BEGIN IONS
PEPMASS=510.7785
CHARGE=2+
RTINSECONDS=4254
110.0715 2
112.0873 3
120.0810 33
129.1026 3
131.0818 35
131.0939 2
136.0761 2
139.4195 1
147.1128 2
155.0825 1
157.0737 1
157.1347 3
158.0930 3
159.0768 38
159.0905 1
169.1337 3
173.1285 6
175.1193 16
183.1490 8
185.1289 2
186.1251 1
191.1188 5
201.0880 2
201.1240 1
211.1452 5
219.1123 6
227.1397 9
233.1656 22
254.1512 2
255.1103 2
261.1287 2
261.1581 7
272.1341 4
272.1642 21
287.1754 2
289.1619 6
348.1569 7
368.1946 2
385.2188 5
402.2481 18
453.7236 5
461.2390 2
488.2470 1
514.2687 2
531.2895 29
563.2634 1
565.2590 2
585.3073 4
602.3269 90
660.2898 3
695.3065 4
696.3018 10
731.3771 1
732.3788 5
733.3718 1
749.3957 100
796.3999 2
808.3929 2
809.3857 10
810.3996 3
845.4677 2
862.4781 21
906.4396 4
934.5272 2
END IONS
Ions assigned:
112.0873,imm(R-17)
120.0810,imm(F)
131.0818,a2
157.1347,internal AL-28
158.0930,y1-17
159.0768,b2
175.1193,y1
185.1289,internal AL
191.1188,internal FA-28
201.0880,internal AE
219.1123,internal FA
233.1656,internal LF-28
254.1512,b3-18
261.1581,internal LF
272.1341,y2-17
272.1642,b3
289.1619,y2
348.1569,internal FAE
385.2188,y3-17
402.2481,y3
461.2390,internal LFAE
531.2895,y4
602.3269,y5
749.3957,y6
862.4781,y7
Assignment: SALFAEINR
ID confidence: almost certain, 99%
Could also be: nothing close
Mods: none; Chemical formula: C45H73N13O14; Precursor mass error: +2.4 ppm; Bond coverage: 7 of 8; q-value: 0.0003; Residues the ladder does not order: S1-A2

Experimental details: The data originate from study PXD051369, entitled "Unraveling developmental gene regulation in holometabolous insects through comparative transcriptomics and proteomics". The sample material stems from Bombyx mori. The sample: material: whole animal; time: pupa, day 3 post-pupation; stage: pupa. The protein sample was treated with trypsin for digestion. Instrument: Orbitrap Exploris 480, HCD.